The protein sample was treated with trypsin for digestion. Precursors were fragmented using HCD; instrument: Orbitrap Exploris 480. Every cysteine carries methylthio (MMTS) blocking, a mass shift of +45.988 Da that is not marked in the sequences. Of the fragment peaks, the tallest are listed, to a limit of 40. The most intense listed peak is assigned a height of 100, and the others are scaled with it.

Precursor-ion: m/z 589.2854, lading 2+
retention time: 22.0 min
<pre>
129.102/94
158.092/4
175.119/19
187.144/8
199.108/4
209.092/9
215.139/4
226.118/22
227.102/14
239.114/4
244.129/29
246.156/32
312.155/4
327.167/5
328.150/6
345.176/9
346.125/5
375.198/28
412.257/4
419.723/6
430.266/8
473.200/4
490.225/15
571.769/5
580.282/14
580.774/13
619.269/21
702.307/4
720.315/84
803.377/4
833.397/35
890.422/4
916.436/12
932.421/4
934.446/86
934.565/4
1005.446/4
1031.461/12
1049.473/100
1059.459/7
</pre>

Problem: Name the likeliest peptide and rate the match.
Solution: KDTLTEDEAR
P(correct): 99%
Other contenders: nothing close

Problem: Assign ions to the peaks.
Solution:
175.119	y1
246.156	y2
375.198	y3
490.225	y4
619.269	y5
720.315	y6
833.397	y7
934.446	y8
1049.473	y9
244.129	b2
345.176	b3
803.377	b7
932.421	b8
158.092	y1-NH3
473.200	y4-NH3
702.307	y6-H2O
916.436	y8-H2O
1031.461	y9-H2O
226.118	b2-H2O
227.102	b2-NH3
327.167	b3-H2O
328.150	b3-NH3
580.282	parent-H2O^2+
580.774	parent-NH3^2+
187.144	internal TL-CO
215.139	internal TL
346.125	internal TED

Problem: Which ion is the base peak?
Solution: m/z: 1049.473 | Ion: y9 | Description: the last 9 residues (DTLTEDEAR), charge 1+